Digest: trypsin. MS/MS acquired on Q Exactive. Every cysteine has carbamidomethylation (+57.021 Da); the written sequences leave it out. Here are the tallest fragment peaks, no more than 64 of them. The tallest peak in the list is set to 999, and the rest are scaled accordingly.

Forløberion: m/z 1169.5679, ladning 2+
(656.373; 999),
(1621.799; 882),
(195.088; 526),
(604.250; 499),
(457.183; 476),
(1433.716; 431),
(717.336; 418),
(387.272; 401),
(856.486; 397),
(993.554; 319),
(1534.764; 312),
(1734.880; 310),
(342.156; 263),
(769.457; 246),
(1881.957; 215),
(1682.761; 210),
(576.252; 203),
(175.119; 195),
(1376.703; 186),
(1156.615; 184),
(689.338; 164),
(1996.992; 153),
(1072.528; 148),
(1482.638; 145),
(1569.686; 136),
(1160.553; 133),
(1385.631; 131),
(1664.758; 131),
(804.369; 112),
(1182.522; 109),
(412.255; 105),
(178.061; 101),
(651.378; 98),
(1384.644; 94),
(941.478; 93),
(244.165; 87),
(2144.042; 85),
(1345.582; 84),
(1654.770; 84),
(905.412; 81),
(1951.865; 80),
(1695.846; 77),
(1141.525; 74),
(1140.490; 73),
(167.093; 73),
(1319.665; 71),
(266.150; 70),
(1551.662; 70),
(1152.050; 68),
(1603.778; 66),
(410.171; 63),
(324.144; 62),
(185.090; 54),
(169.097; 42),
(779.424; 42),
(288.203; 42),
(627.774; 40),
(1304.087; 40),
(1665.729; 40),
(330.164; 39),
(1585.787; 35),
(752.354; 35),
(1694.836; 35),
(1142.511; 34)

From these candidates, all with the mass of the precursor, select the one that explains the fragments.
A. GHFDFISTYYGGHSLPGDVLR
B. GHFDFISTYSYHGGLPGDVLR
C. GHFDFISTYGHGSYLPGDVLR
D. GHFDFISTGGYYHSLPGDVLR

GHFDFISTGGYYHSLPGDVLR, labeled D.

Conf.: 99%
Annotation:
m/z 167.09: a2
m/z 175.12: y1
m/z 195.09: b2
m/z 288.20: y2
m/z 324.14: b3-H2O
m/z 342.16: b3
m/z 387.27: y3
m/z 410.17: internal FDF
m/z 457.18: b4
m/z 604.25: b5
m/z 656.37: y6
m/z 689.34: a6
m/z 717.34: b6
m/z 769.46: y7
m/z 804.37: b7
m/z 856.49: y8
m/z 905.41: b8
m/z 941.48: y17^2
m/z 993.55: y9
m/z 1072.53: y19^2
m/z 1156.62: y10
m/z 1160.55: p-H2O^2
m/z 1182.52: b11
m/z 1319.67: y11
m/z 1345.58: b12
m/z 1376.70: y12
m/z 1433.72: y13
m/z 1482.64: b13
m/z 1534.76: y14
m/z 1551.66: b14-H2O
m/z 1569.69: b14
m/z 1603.78: y15-H2O
m/z 1621.80: y15
m/z 1654.77: a15
m/z 1664.76: b15-H2O
m/z 1682.76: b15
m/z 1734.88: y16
m/z 1881.96: y17
m/z 1951.87: b18
m/z 1996.99: y18
m/z 2144.04: y19